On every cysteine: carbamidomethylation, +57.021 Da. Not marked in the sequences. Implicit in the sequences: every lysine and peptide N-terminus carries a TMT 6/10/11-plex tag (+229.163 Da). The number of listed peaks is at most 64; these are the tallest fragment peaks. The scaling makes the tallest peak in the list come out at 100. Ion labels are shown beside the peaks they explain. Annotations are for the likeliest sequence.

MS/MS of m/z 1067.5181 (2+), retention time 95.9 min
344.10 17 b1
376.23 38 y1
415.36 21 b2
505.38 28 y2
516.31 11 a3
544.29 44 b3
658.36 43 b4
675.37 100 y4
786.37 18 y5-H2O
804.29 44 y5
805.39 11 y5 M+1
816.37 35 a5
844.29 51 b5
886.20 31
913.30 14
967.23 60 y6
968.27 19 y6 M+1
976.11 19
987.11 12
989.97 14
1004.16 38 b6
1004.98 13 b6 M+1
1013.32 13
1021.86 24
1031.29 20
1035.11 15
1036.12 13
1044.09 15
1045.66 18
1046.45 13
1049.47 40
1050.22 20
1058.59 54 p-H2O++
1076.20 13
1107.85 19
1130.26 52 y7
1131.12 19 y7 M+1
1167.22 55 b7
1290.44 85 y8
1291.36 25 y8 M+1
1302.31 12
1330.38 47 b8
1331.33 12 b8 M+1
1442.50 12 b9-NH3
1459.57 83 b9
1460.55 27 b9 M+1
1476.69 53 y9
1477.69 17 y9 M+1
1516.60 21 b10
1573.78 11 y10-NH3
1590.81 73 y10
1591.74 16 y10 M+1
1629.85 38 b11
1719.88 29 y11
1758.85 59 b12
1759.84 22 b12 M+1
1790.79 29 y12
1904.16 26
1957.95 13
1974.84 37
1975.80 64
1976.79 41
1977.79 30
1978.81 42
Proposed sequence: NAENWCYYEGLEK
How sure: firm, 99%
PTMs: only the fixed ones | Formula: C90[13C]8H142N20[15N]2O29S | Monoisotopic mass: 2133.0243 Da | Precursor mass error: -1.2 ppm | Cleavages seen: 12 of 12 | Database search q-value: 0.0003 | From protein: N-alpha-acetyltransferase 16, NatA auxiliary subunit (NAA16, Q6N069) | Position in protein: 254-266 | Protein's organism: Homo sapiens | Precursor neutral mass: 2133.022 Da

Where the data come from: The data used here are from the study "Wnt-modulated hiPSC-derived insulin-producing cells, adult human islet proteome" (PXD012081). The sample was sourced from Homo sapiens. Sample details: run type: fraction series; material: hiPSC-derived pancreatic endocrine cells and adult pancreatic islets (mixed in TMT pool); extract: basic pH reversed-phase peptide fraction. Protease for the digest: trypsin. Run on Orbitrap Fusion, fragmented with CID. Fragments were measured at unit resolution, so match them within 0.5 m/z.